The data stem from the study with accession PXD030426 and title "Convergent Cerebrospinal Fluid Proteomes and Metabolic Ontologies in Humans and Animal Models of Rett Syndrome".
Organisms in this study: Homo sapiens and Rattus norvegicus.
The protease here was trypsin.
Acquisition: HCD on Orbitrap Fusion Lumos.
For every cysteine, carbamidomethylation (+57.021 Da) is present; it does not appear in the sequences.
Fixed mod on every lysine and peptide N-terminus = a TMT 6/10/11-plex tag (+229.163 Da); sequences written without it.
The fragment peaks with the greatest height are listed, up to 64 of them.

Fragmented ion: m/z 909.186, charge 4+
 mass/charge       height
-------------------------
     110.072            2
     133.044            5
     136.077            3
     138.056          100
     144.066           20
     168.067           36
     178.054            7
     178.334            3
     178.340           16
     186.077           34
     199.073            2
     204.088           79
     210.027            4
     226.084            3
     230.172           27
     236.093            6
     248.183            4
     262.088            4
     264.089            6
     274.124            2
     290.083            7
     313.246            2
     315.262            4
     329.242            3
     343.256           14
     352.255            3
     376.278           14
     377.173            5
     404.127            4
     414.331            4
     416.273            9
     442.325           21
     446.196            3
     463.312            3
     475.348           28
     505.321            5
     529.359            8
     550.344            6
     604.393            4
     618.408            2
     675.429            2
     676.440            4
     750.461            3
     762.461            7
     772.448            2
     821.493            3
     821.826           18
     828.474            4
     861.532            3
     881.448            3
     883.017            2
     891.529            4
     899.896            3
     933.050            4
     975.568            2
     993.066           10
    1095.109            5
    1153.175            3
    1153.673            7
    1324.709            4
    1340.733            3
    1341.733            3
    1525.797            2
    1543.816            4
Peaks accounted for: 110.072: imm H, 138.056: oxonium HexNAc fragment, 144.066: oxonium HexNAc fragment, 168.067: oxonium HexNAc-2H2O, 186.077: oxonium HexNAc-H2O, 204.088: oxonium HexNAc, 230.172: cleaved tag, 315.262: a1, 343.256: b1, 376.278: y1, 414.331: a2, 442.325: b2, 505.321: y2, 604.393: y3, 675.429: y4, 676.440: b4, 762.461: y5, 861.532: y6, 891.529: Y0²⁺, 975.568: y7, 993.066: Y1²⁺, 1340.733: y10, 1341.733: y10 iso1
Hits: {"LVPHMNVSAVEK carrying about 1851 Da of N-glycan of unsettled composition, taking the precursor as the M+1 isotope peak": "90%"}
Measured neutral mass: 3632.715 Da